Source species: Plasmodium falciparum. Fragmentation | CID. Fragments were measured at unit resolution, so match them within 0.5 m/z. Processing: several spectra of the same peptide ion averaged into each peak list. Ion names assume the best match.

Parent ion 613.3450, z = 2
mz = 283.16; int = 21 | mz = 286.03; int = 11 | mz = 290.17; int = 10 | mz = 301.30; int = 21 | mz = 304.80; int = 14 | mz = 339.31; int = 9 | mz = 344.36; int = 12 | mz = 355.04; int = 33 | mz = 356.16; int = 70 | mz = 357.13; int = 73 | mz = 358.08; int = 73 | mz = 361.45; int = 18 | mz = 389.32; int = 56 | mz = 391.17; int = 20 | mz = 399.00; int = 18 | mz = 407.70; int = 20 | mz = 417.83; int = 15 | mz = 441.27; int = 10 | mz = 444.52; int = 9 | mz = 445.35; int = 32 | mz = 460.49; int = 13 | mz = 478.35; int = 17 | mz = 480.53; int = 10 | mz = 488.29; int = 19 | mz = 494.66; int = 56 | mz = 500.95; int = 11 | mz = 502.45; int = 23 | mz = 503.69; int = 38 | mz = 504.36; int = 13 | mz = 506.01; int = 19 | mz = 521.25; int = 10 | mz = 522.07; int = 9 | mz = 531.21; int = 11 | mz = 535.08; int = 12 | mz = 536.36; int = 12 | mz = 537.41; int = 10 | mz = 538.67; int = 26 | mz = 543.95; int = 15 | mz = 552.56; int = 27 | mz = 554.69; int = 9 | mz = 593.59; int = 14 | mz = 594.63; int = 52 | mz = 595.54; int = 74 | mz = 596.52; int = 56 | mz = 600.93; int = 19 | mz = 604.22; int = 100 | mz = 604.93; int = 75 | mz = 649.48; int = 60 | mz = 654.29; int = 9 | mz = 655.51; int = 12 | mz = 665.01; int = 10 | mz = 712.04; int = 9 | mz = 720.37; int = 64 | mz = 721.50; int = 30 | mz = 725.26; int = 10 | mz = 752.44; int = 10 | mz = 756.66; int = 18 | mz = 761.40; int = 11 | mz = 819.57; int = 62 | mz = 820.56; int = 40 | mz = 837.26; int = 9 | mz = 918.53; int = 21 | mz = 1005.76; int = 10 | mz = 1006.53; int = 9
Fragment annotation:
389.32  y3 +LEK
502.45  y4 +L
649.48  y5 +F
720.37  y6 +A
819.57  y7 +V
918.53  y8 +V
1005.76  y9 +S
503.69  y9(2+)
290.17  b3-H2O
488.29  b5-H2O
478.35  a5
604.22  prec-H2O(2+)
721.50  y6 M+1
820.56  y7 M+1
Best match: YGSVVAFLLEK (99%)
PTMs: none | Calculated monoisotopic mass: 1224.6754 Da | Explained intensity: 33% | Bonds covered: 7 of 10 | Source protein: Myosin-A (MyoA, Q8IDR3) | Position in protein: 264-274 | Order not shown by the fragments: Y1-G2, L9-K11